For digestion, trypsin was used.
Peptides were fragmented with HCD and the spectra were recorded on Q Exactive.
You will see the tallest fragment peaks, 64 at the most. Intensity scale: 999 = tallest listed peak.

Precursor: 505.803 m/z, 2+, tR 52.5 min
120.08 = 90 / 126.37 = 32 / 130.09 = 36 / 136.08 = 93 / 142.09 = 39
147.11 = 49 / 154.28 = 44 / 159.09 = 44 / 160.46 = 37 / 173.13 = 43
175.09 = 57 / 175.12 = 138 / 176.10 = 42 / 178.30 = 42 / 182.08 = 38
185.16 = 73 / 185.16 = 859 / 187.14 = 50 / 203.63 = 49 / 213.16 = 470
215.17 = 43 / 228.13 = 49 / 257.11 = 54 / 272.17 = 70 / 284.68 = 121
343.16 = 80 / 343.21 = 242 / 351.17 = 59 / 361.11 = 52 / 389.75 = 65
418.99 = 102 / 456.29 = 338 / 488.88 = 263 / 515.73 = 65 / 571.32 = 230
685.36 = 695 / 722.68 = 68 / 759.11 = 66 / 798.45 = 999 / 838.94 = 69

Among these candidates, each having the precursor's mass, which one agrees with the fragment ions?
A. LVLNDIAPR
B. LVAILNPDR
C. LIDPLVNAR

The peptide is LVLNDIAPR (A).

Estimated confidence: 99%
Fragment matches:
y(7): 798.45
a(2): 185.16
y(6): 685.36
b(2): 213.16
y(4): 456.29
y(3): 343.21
y(5): 571.32
y(1): 175.12
internal LND: 343.16
y(2): 272.17
internal LN: 228.13